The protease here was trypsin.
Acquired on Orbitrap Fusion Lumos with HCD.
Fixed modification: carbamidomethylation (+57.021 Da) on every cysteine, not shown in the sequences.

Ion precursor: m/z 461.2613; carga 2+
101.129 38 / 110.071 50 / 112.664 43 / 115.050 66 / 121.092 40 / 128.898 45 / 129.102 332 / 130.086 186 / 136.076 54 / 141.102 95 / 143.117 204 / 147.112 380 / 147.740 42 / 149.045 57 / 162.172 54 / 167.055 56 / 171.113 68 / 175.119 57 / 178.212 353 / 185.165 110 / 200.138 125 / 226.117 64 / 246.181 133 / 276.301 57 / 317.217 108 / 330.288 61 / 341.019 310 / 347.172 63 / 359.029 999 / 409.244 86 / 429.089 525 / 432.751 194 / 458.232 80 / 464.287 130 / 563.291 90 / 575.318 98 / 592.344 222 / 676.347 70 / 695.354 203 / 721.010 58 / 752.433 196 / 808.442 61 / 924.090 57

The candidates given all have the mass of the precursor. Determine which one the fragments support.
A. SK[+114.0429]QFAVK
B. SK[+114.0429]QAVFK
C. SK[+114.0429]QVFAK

A (SK[+114.0429]QFAVK). Number of matched b and y ions: 7 for A, 4 for B and 4 for C.

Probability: 99%
Fragment matches:
y1: 147.11
y1-H2O: 129.10
y5: 592.34
y1-NH3: 130.09
y2: 246.18
y4: 464.29
y3: 317.22
y5-NH3: 575.32
b3: 458.23
b5: 676.35
internal QFA: 347.17